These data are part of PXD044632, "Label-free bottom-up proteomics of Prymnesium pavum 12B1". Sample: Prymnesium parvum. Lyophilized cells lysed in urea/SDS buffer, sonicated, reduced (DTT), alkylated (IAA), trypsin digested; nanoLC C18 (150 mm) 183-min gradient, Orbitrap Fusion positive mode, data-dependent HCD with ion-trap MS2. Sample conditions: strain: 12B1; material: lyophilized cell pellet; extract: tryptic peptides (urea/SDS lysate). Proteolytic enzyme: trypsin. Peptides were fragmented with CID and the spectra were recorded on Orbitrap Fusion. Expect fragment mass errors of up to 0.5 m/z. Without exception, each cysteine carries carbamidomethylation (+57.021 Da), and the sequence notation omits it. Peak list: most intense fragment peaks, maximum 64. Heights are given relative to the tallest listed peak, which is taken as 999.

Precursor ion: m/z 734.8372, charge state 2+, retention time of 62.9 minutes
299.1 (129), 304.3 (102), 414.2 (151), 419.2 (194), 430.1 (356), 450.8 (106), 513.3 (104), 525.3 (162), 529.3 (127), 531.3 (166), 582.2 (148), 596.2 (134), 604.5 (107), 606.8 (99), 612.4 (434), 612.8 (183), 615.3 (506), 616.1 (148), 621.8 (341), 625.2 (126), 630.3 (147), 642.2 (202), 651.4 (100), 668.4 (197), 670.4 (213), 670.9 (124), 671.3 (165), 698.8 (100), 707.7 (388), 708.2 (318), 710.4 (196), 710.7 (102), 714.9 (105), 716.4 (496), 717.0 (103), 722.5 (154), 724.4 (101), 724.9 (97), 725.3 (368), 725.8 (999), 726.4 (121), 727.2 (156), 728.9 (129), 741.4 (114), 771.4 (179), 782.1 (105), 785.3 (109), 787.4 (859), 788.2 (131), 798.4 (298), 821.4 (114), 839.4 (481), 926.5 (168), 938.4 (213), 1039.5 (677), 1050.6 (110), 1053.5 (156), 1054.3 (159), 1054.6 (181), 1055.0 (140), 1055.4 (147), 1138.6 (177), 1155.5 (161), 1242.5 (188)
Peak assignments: 304.3 [y2]; 419.2 [y3]; 430.1 [b5]; 513.3 [b6-H2O]; 531.3 [b6]; 582.2 [y4]; 612.4 [b7-H2O]; 630.3 [b7]; 670.9 [y11++]; 710.4 [y5]; 725.8 [precursor-H2O++]; 741.4 [b8-H2O]; 821.4 [y6-H2O]; 839.4 [y6]; 938.4 [y7]; 1039.5 [y8]; 1050.6 [b10]; 1138.6 [y9]
First choice: GAAMVTVEQYDER [0.99]
Chemical formula: C61H97N17O23S; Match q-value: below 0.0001; Source protein: Lysine decarboxylase (AB1Y20_019862, A0AB34JWA0); Observed mass: 1467.660 Da; Order not shown by the fragments: G1-A2, A3-M4, E12-R13